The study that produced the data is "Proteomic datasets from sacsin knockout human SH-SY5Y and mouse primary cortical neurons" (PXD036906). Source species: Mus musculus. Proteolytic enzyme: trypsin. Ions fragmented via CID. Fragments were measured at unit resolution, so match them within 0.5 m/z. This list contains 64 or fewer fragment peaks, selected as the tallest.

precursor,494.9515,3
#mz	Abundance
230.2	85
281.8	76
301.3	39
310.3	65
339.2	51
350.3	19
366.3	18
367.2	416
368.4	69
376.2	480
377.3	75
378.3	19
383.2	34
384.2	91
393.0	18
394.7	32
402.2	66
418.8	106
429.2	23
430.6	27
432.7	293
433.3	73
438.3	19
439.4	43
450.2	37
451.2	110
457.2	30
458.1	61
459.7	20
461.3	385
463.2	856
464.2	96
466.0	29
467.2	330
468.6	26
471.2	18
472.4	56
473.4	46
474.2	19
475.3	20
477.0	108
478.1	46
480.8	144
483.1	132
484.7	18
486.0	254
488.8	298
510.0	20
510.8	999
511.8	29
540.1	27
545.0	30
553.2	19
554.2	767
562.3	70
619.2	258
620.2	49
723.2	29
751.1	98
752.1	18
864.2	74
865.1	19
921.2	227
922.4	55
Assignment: [+229.1629]-MFQDIGVSK[+229.1629], probability 99%
Theoretical neutral mass: 1481.8318 Da
Precursor error: +0.6 ppm
Share of listed intensity explained: 64%
Cleavages seen: 5 of 8
Measured neutral mass: 1481.833 Da
Ions assigned:
y4^2: 310.3
y5^2 or b4-18^2: 367.2
y1 or b4^2: 376.2
b5^2: 432.7
b6^2: 461.3
y2: 463.2
y2 M+1: 464.2
b7^2: 510.8
b8^2: 554.2
y3: 562.3
y4: 619.2
y4 M+1: 620.2
b4: 751.1
b4 M+1: 752.1
b5: 864.2
b5 M+1: 865.1
b6: 921.2
b6 M+1: 922.4